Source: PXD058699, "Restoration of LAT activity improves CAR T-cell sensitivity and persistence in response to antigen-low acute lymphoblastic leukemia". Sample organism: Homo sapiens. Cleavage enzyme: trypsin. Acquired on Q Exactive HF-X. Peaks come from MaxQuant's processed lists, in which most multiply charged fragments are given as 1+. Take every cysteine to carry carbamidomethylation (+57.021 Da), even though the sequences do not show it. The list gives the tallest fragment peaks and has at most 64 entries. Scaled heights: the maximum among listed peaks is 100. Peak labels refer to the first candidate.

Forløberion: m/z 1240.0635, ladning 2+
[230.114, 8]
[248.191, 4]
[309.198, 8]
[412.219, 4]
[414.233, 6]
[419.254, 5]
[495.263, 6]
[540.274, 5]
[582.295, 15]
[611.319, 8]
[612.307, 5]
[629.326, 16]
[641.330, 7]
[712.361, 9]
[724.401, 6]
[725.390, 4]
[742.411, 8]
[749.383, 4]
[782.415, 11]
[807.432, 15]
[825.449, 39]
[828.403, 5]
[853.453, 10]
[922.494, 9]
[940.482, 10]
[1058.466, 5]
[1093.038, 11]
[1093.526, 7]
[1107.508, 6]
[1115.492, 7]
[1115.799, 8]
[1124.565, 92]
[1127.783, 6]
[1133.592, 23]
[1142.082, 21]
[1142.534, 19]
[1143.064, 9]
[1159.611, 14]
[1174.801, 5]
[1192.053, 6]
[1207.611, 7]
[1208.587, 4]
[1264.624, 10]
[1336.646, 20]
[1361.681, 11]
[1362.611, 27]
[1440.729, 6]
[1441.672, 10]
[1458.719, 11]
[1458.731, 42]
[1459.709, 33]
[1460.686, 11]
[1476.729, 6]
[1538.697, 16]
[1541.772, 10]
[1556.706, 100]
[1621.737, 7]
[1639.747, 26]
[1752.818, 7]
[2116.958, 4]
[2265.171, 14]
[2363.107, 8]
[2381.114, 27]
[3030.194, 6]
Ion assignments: y2 (309.198) | y4 (495.263) | y5 (582.295) | y7 (782.415) | y8 (853.453) | y9 (940.482) | y11 (1124.565) | y13 (1362.611) | y15 (1556.706) | b4 (414.233) | b6 (629.326) | b7 (742.411) | y12-H3PO4 (1207.611) | y13-H3PO4 (1264.624) | y14-H3PO4 (1361.681) | y15-H3PO4 (1458.731) | y15-H2O (1538.697) | y16-H3PO4 (1639.747) | y17-H3PO4 (1752.818) | b6-H2O (611.319) | b7-H2O (724.401) | b7-NH3 (725.390) | b8-H3PO4 (825.449) | b9-H3PO4 (922.494) | b14-H3PO4 (1441.672) | internal TQ (230.114)
Proposed sequence: IATQSQIT[Phospho]PPGT[Phospho]PSSALSSGEQR[Label:13C(6)]
Confidence in the match: 99%
Molecular formula: C90[13C]6H163N29O43P2
Backbone bonds with an ion: 12 of 22
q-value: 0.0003
From protein: Spindle and centriole-associated protein 1 (SPICE1, Q8N0Z3)
Location: 228-250
Organism: Homo sapiens
Neutral mass: 2478.112 Da